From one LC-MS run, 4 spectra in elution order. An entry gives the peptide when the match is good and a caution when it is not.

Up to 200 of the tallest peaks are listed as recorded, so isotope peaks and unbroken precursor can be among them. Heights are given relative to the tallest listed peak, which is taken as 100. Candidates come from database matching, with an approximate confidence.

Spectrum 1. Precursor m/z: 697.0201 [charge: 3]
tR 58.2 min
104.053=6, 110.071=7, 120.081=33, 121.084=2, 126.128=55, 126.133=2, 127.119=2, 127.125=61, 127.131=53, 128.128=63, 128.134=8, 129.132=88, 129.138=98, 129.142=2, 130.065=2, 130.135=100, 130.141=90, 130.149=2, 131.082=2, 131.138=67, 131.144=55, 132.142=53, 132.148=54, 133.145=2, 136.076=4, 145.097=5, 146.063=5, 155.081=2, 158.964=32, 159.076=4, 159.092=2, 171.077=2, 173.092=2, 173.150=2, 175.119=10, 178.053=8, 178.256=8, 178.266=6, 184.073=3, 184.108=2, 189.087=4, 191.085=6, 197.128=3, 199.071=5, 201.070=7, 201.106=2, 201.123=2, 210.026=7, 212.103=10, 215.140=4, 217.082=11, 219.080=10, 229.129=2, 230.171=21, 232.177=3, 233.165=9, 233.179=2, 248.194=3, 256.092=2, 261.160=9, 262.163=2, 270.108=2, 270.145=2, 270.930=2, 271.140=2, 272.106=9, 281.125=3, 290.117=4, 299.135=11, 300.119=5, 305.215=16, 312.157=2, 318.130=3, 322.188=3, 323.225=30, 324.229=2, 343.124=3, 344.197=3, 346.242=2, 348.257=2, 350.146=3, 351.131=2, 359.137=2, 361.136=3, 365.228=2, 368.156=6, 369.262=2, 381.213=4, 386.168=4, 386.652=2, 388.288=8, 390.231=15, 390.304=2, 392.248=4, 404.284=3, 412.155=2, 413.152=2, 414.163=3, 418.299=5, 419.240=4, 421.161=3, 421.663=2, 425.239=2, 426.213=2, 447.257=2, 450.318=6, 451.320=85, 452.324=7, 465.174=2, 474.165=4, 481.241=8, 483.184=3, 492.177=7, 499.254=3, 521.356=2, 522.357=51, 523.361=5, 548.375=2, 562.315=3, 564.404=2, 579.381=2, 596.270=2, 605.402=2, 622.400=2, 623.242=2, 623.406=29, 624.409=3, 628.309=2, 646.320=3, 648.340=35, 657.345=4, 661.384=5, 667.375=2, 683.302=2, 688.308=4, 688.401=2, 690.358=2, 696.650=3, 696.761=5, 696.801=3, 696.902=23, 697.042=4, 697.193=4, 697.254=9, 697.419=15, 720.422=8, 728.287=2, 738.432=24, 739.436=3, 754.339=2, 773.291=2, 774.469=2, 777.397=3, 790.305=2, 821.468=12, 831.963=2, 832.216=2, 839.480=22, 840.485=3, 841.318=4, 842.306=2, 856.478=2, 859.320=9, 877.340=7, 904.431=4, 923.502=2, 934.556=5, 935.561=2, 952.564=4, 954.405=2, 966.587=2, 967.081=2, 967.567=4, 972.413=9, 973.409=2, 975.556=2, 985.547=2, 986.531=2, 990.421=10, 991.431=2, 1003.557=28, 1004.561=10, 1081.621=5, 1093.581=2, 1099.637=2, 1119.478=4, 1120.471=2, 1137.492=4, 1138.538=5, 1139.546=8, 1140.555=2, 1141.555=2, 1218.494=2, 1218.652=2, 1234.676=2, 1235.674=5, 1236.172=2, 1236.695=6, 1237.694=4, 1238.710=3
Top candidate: MSASDPNSSIFLTDTAK(tmtpro)
Assignment confidence: 0.99
Assigned peaks:
mz,ion
130.135,reporter ion
129.138,reporter ion
130.141,reporter ion
129.132,reporter ion
451.320,y(1)
131.138,reporter ion
128.128,reporter ion
127.125,reporter ion
131.144,reporter ion
126.128,reporter ion
132.148,reporter ion
132.142,reporter ion
127.131,reporter ion
522.357,y(2)
120.081,F immonium
623.406,y(3)
738.432,y(4)
839.480,y(5)
305.215,whole tag
821.468,y(5)-H2O
217.082,int TD
299.135,int PNS
990.421,b(10)
212.103,int PN
219.080,b(2)
261.160,int IF
272.106,b(3)-H2O
233.165,int IF-CO
859.320,b(9)-H2O
972.413,b(10)-H2O
720.422,y(4)-H2O
128.134,reporter ion
201.070,b(2)-H2O
452.324,y(1) isotope
877.340,b(9)
492.177,b(5)
191.085,a(2)
104.053,M immonium
934.556,y(6)-H2O
1081.621,y(7)-H2O
300.119,int SDP
523.361,y(2) isotope
145.097,int TA-CO
199.071,int TD-H2O
1137.492,b(11)
952.564,y(6)
159.076,int SA
215.140,int LT
474.165,b(5)-H2O
386.168,int PNSS
189.087,int TD-CO
290.117,b(3)
1119.478,b(11)-H2O
281.125,int PNS-H2O
318.130,int TDT
624.409,y(3) isotope
361.136,int SASD
499.254,int PNSSI
197.128,int LT-H2O
414.163,int SDPN
646.320,int PNSSIF
739.436,y(4) isotope
840.485,y(5) isotope
126.133,reporter ion
790.305,b(8)
133.145,reporter ion
127.119,reporter ion
973.409,b(10)-H2O isotope
121.084,F immonium isotope
173.092,int TA
131.082,int SA-CO
201.123,int SI
155.081,int TA-H2O
1099.637,y(7)
129.142,reporter ion
991.431,b(10) isotope
184.108,int PN-CO
359.137,b(4)-H2O
262.163,int IF isotope
935.561,y(6)-H2O isotope

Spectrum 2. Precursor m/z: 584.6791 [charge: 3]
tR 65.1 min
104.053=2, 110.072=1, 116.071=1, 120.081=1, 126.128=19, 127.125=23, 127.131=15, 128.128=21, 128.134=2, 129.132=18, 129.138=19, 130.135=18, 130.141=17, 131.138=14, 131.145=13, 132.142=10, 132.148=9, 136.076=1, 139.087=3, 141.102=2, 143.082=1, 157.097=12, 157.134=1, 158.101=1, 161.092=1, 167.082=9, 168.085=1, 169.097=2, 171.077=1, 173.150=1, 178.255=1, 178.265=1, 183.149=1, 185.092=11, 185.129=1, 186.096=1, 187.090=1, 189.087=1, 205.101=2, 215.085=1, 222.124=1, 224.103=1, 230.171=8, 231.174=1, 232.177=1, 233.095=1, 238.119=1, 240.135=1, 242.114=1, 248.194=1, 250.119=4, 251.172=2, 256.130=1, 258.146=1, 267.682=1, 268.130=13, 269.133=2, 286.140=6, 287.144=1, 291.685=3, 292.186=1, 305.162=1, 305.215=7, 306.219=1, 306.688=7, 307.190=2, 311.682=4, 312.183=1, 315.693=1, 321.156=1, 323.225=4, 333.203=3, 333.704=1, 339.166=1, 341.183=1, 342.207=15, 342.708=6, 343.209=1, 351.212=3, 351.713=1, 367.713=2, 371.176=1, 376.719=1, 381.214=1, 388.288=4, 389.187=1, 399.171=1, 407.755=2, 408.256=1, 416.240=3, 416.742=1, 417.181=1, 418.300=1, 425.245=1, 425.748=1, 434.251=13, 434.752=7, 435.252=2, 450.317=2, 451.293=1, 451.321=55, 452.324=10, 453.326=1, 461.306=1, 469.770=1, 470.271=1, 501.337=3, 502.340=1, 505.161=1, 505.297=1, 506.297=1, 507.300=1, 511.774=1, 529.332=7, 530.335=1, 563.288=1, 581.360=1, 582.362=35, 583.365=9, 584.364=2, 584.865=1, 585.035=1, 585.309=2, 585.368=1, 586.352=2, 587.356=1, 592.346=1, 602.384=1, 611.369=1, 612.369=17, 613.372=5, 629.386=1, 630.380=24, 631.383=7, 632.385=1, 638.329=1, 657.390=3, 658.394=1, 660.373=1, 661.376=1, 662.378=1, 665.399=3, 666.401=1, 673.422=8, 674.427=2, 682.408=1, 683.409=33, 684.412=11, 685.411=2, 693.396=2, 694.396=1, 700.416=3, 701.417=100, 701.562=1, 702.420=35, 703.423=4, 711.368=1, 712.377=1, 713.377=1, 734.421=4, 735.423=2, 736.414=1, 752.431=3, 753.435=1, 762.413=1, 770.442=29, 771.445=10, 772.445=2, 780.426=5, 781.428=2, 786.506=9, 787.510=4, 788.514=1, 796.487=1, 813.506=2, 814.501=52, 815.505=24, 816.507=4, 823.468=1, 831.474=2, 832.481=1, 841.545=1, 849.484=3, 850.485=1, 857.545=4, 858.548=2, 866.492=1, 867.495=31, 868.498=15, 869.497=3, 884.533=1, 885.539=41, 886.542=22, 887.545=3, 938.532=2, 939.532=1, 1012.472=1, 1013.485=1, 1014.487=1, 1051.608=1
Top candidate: (tmtpro)-E(-h2o)ITALAPSTMK(tmtpro)
Assignment confidence: 0.85
Assigned peaks:
mz,ion
701.417,b(4)
451.321,y(1)
814.501,b(5)
885.539,b(6)
702.420,b(4) isotope
582.362,y(2)
683.409,y(3)
867.495,y(5)
770.442,y(4)
815.505,b(5) isotope
630.380,b(3)
127.125,reporter ion
886.542,b(6) isotope
128.128,reporter ion
126.128,reporter ion
129.138,reporter ion
130.135,reporter ion
129.132,reporter ion
130.141,reporter ion
612.369,b(3)-H2O
127.131,reporter ion
342.207,y(3)++
868.498,y(5) isotope
131.138,reporter ion
434.251,y(5)++
268.130,int PST-H2O
131.145,reporter ion
157.097,int PS-CO
684.412,y(3) isotope
185.092,int PS
132.142,reporter ion
771.445,y(4) isotope
452.324,y(1) isotope
583.365,y(2) isotope
786.506,a(5)
132.148,reporter ion
167.082,int PS-H2O
673.422,a(4)
305.215,whole tag
529.332,b(2)
631.383,b(3) isotope
434.752,y(5)++ isotope
286.140,int PST
342.708,y(3)++ isotope
613.372,b(3)-H2O isotope
703.423,b(4) 2nd isotope
787.510,a(5) isotope
857.545,a(6)
816.507,b(5) 2nd isotope
501.337,a(2)
887.545,b(6) 2nd isotope
665.399,y(3)-H2O
291.685,y(2)++
869.497,y(5) 2nd isotope
752.431,y(4)-H2O
849.484,y(5)-H2O
333.203,y(3)-H2O++
205.101,int TM-CO
269.133,int PST-H2O isotope
772.445,y(4) 2nd isotope
584.364,y(2) 2nd isotope
141.102,int AP-CO
674.427,a(4) isotope
938.532,y(6)
128.134,reporter ion
685.411,y(3) 2nd isotope
104.053,M immonium
169.097,int AP
858.548,a(6) isotope
435.252,y(5)++ 2nd isotope
753.435,y(4)-H2O isotope
530.335,b(2) isotope
425.245,y(5)-H2O++
376.719,y(4)-H2O++
215.085,int TM-H2O
189.087,int ST
666.401,y(3)-H2O isotope
602.384,a(3)
171.077,int ST-H2O
161.092,int ST-CO
186.096,int PS isotope
256.130,int APS
233.095,int TM
158.101,int PS-CO isotope
238.119,int APS-H2O
185.129,int AL
850.485,y(5)-H2O isotope
157.134,int AL-CO
502.340,a(2) isotope
425.748,y(5)-H2O++ isotope
939.532,y(6) isotope
287.144,int PST isotope
343.209,y(3)++ 2nd isotope
632.385,b(3) 2nd isotope
333.704,y(3)-H2O++ isotope
292.186,y(2)++ isotope
796.487,b(5)-H2O
417.181,int PSTM
306.219,whole tag isotope
453.326,y(1) 2nd isotope
788.514,a(5) 2nd isotope
470.271,y(6)++ isotope
168.085,int PS-H2O isotope
469.770,y(6)++
1051.608,y(7)

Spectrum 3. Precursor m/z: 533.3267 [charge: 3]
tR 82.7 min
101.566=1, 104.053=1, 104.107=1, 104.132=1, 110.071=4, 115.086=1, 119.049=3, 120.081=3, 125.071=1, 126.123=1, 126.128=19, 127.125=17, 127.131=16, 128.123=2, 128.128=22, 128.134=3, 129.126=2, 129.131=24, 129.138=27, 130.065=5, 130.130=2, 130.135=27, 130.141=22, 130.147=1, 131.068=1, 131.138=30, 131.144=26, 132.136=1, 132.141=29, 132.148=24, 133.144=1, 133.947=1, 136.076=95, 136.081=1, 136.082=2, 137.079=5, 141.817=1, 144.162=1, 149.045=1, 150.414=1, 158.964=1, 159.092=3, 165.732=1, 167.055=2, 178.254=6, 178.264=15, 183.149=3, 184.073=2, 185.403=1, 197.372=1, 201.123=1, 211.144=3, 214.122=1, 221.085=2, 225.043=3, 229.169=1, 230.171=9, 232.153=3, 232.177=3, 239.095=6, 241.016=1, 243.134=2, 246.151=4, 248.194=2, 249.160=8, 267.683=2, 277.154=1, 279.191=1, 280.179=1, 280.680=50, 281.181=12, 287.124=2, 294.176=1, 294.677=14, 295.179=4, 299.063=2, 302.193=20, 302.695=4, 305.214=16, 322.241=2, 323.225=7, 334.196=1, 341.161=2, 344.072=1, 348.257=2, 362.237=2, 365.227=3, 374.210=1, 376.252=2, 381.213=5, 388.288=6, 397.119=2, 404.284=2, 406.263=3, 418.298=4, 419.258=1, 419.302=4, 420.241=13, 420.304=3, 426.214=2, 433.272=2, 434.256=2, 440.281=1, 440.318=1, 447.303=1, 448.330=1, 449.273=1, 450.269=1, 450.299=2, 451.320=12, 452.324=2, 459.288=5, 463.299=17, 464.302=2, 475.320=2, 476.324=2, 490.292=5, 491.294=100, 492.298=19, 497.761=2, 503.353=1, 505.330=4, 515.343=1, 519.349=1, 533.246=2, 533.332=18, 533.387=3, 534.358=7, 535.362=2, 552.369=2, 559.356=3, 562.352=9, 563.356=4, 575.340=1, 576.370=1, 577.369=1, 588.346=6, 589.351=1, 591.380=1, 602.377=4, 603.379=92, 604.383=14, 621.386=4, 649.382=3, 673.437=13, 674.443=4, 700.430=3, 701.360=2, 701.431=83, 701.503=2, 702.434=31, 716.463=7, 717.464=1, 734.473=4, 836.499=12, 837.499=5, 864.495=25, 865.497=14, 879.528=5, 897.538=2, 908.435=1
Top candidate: (tmtpro)-WPLYLS(-h2o)TK(tmtpro)
Assignment confidence: 0.70
Runners-up: (tmtpro)-WPLYLST(-h2o)K(tmtpro) [0.15]
Assigned peaks (best match):
mz,ion
491.294,b(1)
136.076,Y immonium
603.379,y(3)-H2O
701.431,b(3)
702.434,b(3) isotope
131.138,reporter ion
132.141,reporter ion
130.135,reporter ion
129.138,reporter ion
131.144,reporter ion
864.495,b(4)
129.131,reporter ion
132.148,reporter ion
130.141,reporter ion
128.128,reporter ion
302.193,y(3)-H2O++
492.298,b(1) isotope
126.128,reporter ion
127.125,reporter ion
463.299,a(1)
127.131,reporter ion
305.214,whole tag
865.497,b(4) isotope
604.383,y(3)-H2O isotope
673.437,a(3)
451.320,y(1)
836.499,a(4)
249.160,int LY-CO
716.463,y(4)-H2O
534.358,y(2)-H2O
588.346,b(2)
137.079,Y immonium isotope
837.499,a(4) isotope
879.528,y(5)-H2O
621.386,y(3)
674.443,a(3) isotope
734.473,y(4)
302.695,y(3)-H2O++ isotope
183.149,int PL-CO
211.144,int PL
159.092,W immonium
128.134,reporter ion
452.324,y(1) isotope
535.362,y(2)-H2O isotope
897.538,y(5)
464.302,a(1) isotope
130.130,reporter ion
552.369,y(2)
267.683,y(2)-H2O++
128.123,reporter ion
129.126,reporter ion
132.136,reporter ion
374.210,int PLY
589.351,b(2) isotope
717.464,y(4)-H2O isotope
449.273,y(5)++
130.147,reporter ion
277.154,int LY
126.123,reporter ion
133.144,reporter ion

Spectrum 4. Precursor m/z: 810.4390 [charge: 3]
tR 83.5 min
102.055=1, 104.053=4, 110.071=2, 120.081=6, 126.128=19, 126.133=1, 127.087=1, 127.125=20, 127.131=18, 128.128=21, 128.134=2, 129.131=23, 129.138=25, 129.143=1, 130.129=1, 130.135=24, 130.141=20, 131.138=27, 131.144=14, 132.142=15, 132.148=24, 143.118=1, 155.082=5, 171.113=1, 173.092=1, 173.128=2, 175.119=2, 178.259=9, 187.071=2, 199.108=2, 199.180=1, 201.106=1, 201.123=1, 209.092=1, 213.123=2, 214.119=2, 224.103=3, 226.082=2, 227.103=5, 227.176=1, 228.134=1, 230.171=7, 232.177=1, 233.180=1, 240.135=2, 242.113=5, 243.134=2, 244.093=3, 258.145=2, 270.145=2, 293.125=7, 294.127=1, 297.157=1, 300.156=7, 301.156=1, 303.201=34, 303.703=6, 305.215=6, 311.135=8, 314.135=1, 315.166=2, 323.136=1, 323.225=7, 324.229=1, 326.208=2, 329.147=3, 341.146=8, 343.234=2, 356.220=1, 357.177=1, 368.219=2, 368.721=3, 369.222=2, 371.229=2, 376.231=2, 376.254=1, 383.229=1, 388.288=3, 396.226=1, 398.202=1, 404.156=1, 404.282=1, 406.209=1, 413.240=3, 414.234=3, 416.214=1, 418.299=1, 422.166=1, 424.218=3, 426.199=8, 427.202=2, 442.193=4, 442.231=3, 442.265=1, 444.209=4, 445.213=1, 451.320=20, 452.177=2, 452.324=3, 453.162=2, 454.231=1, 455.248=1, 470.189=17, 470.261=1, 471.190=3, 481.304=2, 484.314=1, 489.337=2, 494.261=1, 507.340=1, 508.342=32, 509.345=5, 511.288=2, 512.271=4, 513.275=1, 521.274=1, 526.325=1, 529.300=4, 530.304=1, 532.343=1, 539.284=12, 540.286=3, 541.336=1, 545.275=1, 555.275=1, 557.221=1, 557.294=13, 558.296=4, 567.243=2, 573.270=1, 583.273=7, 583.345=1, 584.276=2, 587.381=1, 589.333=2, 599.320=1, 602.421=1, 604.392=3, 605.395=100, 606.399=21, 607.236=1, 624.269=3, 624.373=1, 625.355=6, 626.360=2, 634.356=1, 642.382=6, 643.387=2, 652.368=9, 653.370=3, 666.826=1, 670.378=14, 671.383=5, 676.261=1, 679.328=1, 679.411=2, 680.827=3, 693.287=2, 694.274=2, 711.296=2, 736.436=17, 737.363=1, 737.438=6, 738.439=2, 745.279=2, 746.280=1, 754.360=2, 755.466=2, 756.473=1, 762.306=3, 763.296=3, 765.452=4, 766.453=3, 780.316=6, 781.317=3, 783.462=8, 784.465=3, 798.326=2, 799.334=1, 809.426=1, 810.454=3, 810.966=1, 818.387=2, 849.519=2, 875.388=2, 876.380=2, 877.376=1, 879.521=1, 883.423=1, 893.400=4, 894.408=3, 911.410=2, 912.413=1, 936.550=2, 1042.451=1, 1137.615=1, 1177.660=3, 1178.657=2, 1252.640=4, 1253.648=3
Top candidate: SGLGELILPENEPGSSIMPGK(tmtpro)
Assignment confidence: 0.99
Assigned peaks:
mz,ion
605.395,y(3)
303.201,y(3)++
508.342,y(2)
131.138,reporter ion
129.138,reporter ion
130.135,reporter ion
132.148,reporter ion
129.131,reporter ion
606.399,y(3) isotope
128.128,reporter ion
127.125,reporter ion
130.141,reporter ion
451.320,y(1)
126.128,reporter ion
127.131,reporter ion
736.436,y(4)
470.189,int PENE
132.142,reporter ion
131.144,reporter ion
670.378,b(7)
557.294,b(6)
539.284,b(6)-H2O
652.368,b(7)-H2O
341.146,int PEN
426.199,b(5)-H2O
783.462,b(8)
300.156,int LGE
305.215,whole tag
737.438,y(4) isotope
303.703,y(3)++ isotope
642.382,a(7)
155.082,int PG
227.103,int PE
671.383,b(7) isotope
509.345,y(2) isotope
242.113,int PGS
765.452,b(8)-H2O
444.209,b(5)
558.296,b(6) isotope
529.300,a(6)
1252.640,b(12)
104.053,M immonium
471.190,int PENE isotope
784.465,b(8) isotope
413.240,int LGEL
224.103,int PGS-H2O
452.324,y(1) isotope
766.453,b(8)-H2O isotope
244.093,int EN
1177.660,y(9)
1253.648,b(12) isotope
653.370,b(7)-H2O isotope
329.147,int PGSS
540.286,b(6)-H2O isotope
442.231,int PGSSI
368.721,y(4)++
643.387,a(7) isotope
738.439,y(4) 2nd isotope
755.466,a(8)
258.145,b(3)
199.108,int PE-CO
427.202,b(5)-H2O isotope
173.128,int SI-CO
315.166,b(4)
1178.657,y(9) isotope
849.519,y(5)
936.550,y(6)
128.134,reporter ion
589.333,y(9)++
226.082,int EN-H2O
187.071,int GE
243.134,int EL
369.222,y(4)++ isotope
240.135,b(3)-H2O
567.243,int PENEP
573.270,int PGSSIM
127.087,int PG-CO
201.123,int SI
357.177,int GLGE
416.214,a(5)
209.092,int PE-H2O
454.231,int LPEN
199.180,int LI-CO
126.133,reporter ion
227.176,int LI
143.118,int GL-CO
171.113,int GL
323.136,int PEN-H2O
297.157,b(4)-H2O
445.213,b(5) isotope
130.129,reporter ion
129.143,reporter ion
756.473,a(8) isotope
102.055,E immonium
587.381,y(3)-H2O
324.229,int ILP
301.156,int LGE isotope
530.304,a(6) isotope
356.220,int ELI
228.134,int GLG

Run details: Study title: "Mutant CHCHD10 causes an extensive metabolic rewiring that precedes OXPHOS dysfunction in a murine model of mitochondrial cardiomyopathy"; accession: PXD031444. Source species: Mus musculus. The study asks how mutant CHCHD10 drives metabolic rewiring and the mitochondrial integrated stress response in the heart before bioenergetic failure. Heart tissue from CHCHD10 knock-in mutant mice and wild-type controls was profiled by proteomics. Experimental condition: material: heart. Enzyme used for proteolysis: trypsin. Instrument: Orbitrap Fusion Lumos; fragmentation: HCD.